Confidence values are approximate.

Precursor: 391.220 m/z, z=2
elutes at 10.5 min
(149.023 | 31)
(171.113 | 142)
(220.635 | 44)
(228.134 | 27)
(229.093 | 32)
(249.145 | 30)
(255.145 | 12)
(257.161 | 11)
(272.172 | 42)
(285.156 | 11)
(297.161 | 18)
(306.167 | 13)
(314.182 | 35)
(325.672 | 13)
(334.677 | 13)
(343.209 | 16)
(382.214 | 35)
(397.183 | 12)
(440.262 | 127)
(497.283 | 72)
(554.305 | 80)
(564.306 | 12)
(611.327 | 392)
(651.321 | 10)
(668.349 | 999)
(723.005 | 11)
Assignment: IGGGGPAPR, 0.99
PTMs: none | Chemical formula: C33H56N12O10 | Calculated monoisotopic mass: 780.4242 Da | Matched intensity: 94% | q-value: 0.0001 | Species: Toxoplasma gondii | Residues whose order the peaks leave open: P8-R9
Labelled peaks: 171.113 [b2], 220.635 [y4^2+], 228.134 [b3], 229.093 [int. GGGG], 249.145 [y5^2+], 255.145 [y2-NH3], 257.161 [a4], 272.172 [y2], 285.156 [b4], 306.167 [y7^2+], 334.677 [y8^2+], 343.209 [y3], 382.214 [prec-H2O^2+], 440.262 [y4], 497.283 [y5], 554.305 [y6], 611.327 [y7], 651.321 [y8-NH3], 668.349 [y8]

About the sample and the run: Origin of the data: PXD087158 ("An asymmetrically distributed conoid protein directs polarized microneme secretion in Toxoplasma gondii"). Sample organism: Toxoplasma gondii ME49. Protease: trypsin.